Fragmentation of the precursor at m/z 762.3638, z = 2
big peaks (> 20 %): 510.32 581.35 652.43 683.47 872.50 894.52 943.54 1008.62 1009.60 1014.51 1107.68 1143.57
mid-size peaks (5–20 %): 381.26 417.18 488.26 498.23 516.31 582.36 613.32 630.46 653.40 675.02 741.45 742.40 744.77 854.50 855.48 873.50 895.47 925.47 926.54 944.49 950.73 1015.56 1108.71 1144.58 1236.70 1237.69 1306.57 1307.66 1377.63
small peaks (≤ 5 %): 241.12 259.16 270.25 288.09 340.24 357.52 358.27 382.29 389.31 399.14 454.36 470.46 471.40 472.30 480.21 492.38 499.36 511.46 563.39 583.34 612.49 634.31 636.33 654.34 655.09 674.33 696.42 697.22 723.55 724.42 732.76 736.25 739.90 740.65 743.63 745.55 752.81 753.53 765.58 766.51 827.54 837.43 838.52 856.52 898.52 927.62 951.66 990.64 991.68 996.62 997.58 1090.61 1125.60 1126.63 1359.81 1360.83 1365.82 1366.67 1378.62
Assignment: SAEEVNEIAAEYAK
Match confidence: 99%
Close rivals: none in contention
Theoretical neutral mass: 1522.7151 Da
Precursor error: -1.4 ppm
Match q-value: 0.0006
Peak labels: y3 = 381.26 | y4 = 510.32 | y5 = 581.35 | y6 = 652.43 | y7 = 765.58 | y8 = 894.52 | y9 = 1008.62 | y10 = 1107.68 | y11 = 1236.70 | y12++ = 683.47 | b3 = 288.09 | b4 = 417.18 | b5 = 516.31 | b6 = 630.46 | b8 = 872.50 | b9 = 943.54 | b10 = 1014.51 | b11 = 1143.57 | b12 = 1306.57 | b13 = 1377.63 | y4-H2O = 492.38 | y6-H2O = 634.31 | y9-H2O = 990.64 | y10-NH3 = 1090.61 | b4-H2O = 399.14 | b5-H2O = 498.23 | b6-NH3 = 613.32 | b7-H2O = 741.45 | b7-NH3 = 742.40 | b8-H2O = 854.50 | b8-NH3 = 855.48 | b9-H2O = 925.47 | b9-NH3 = 926.54 | b10-H2O = 996.62 | b10-NH3 = 997.58 | b11-H2O = 1125.60 | b11-NH3 = 1126.63 | a5 = 488.26 | prec-H2O++ = 753.53 | y3 M+1 = 382.29 | b5-H2O M+1 = 499.36 | y4 M+1 = 511.46 | y5 M+1 = 582.36 | y6 M+1 = 653.40 | b8-NH3 M+1 = 856.52 | b8 M+1 = 873.50 | y8 M+1 = 895.47 | b9-NH3 M+1 = 927.62 | b9 M+1 = 944.49 | y9 M+1 = 1009.60 | b10 M+1 = 1015.56 | y10 M+1 = 1108.71 | b11 M+1 = 1144.58 | y11 M+1 = 1237.69 | b12 M+1 = 1307.66 | b13 M+1 = 1378.62

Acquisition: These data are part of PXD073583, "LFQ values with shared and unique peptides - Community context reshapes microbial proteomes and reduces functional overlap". Sample conditions: medium: YCFA medium. Proteolytic enzyme: trypsin. The fragments were produced by CID. MS2 resolution: low (0.5 m/z tolerance).